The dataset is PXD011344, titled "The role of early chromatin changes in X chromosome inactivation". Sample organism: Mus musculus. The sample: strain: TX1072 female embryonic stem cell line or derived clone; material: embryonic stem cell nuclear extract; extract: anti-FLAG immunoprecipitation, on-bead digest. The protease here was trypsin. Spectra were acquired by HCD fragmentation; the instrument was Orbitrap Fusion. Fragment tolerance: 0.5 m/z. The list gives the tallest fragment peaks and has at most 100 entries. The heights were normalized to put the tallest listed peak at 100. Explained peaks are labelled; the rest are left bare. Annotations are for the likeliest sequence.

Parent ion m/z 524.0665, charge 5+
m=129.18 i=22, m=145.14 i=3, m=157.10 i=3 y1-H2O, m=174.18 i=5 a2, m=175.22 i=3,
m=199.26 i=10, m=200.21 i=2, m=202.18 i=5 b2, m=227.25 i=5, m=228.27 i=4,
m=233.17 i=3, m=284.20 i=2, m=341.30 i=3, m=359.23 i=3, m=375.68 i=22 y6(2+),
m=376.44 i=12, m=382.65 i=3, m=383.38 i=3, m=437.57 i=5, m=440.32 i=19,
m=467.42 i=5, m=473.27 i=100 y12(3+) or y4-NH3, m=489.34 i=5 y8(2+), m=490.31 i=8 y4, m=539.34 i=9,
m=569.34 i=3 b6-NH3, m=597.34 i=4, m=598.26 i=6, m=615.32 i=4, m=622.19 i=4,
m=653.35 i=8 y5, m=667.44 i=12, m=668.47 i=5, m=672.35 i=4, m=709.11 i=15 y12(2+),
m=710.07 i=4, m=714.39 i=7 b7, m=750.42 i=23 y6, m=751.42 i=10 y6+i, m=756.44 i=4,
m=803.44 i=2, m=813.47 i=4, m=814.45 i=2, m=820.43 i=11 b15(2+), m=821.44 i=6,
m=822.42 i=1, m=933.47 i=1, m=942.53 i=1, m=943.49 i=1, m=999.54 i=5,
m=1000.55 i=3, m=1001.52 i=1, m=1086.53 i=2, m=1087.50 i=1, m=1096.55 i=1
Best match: NSGEVVQQKDDPRADVKPYDVTR
Chance of being right: 90%
Modifications: none; Formula: C110H178N34O40; Theoretical neutral mass: 2615.2940 Da; Error: +0.8 ppm; Matched intensity: 54%; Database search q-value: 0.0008; Protein match: Supervillin (Svil, Q8K4L3); Position in protein: 1648-1670; Organism: Mus musculus; Residues the ladder does not order: N1-S2, G3-Q7, Q8-D11, P12-D15, V16-K17, D20-R23